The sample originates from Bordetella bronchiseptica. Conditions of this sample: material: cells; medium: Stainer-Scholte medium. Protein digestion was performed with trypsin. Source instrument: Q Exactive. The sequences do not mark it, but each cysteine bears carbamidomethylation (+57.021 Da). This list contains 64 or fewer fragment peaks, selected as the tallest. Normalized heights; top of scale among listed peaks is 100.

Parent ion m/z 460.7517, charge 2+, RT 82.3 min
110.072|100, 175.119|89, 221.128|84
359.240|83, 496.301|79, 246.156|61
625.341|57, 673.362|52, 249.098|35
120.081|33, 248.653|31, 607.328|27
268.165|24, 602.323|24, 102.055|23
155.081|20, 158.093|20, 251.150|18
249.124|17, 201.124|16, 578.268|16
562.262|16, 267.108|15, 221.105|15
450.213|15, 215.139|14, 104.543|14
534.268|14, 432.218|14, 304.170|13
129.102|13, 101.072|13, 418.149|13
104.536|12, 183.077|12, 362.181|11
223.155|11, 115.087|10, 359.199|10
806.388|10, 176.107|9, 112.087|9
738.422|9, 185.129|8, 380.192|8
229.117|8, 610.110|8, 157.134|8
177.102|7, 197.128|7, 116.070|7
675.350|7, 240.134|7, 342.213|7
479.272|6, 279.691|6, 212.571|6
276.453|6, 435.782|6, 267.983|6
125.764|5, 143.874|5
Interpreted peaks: 175.119 = y1 +R; 246.156 = y2 +A; 359.240 = y3 +L; 496.301 = y4 +H; 248.653 = y4²⁺; 625.341 = y5 +E; 738.422 = y6 +I; 183.077 = b2 +(-17.03)-QA; 562.262 = b5 +IEH; 675.350 = b6 +L; 158.093 = y1-NH3; 342.213 = y3-NH3; 479.272 = y4-NH3; 607.328 = y5-H2O; 304.170 = y5-H2O²⁺; 155.081 = a2; 268.165 = a3; 534.268 = a5; 157.134 = internal AI-CO; 185.129 = internal AI; 223.155 = internal HL-CO; 249.098 = internal EH-H2O; 251.150 = internal HL; 267.108 = internal EH; 362.181 = internal IEH-H2O; 380.192 = internal IEH; 101.072 = immonium Q; 102.055 = immonium E; 110.072 = immonium H; 112.087 = immonium R-NH3
Peptide call: (-17.03)-QAIEHLAR
Probability: 0.99
Mods: cyclisation to pyroglutamate on the N-terminus | Elemental formula: C40H65N13O12 | Error: +1.4 ppm | Explained intensity: 64% | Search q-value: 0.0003 | Protein match: PF12447 family protein (L490_4310, A0ABR4RJ94) | Location: 604-611